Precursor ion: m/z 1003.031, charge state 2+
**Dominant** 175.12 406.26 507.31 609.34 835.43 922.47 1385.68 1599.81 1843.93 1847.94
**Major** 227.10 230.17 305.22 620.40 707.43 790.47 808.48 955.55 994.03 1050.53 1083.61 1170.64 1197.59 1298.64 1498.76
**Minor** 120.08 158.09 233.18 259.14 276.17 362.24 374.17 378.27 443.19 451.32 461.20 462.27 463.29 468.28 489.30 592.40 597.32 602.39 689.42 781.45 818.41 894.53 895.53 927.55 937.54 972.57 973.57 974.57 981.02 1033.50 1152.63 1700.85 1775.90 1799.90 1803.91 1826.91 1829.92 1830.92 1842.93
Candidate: [+304.2071]-TTLSTFQSPEFSVTR, probability 90%
PTMs: a TMTpro tag on the N-terminus
Formula: C83[13C]7H142N20[15N]2O29
Calculated mass: 2004.0489 Da
Intensity explained: 69%
Protein match: Sorting nexin-5 (Snx5, Q9D8U8)
Residues: 53-67
Order not shown by the fragments: P9-E10, S12-V13
Peak annotations:
y5	609.34
y12	1385.68
y7	835.43
b1	406.26
y1	175.12
b2	507.31
y8	922.47
y14	1599.81
b3	620.40
y10	1197.59
b4	707.43
y11	1298.64
y13	1498.76
b7	1083.61
tag ion	305.22
b5	808.48
b8	1170.64
int(PE)	227.10
y9	1050.53
b5-H2O	790.47
b6	955.55
parent-H2O^2+	994.03
a3	592.40
y4	462.27
y2-NH3	259.14
a1	378.27
int(PEF)	374.17
b2-H2O	489.30
imm(F)	120.08
y2	276.17
y7-NH3	818.41
b6-H2O	937.54
int(SPEF)	461.20
b3-H2O	602.39
b8-H2O	1152.63
b4-H2O	689.42
y1-NH3	158.09
y9-NH3	1033.50
a6	927.55

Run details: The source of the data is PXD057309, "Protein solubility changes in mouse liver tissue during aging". Source species: Mus musculus. Experimental condition: run type: fraction series; material: liver; fraction: 48. The protease here was trypsin. The peptide ions were fragmented by HCD; the mass spectrometer was Orbitrap Exploris 480.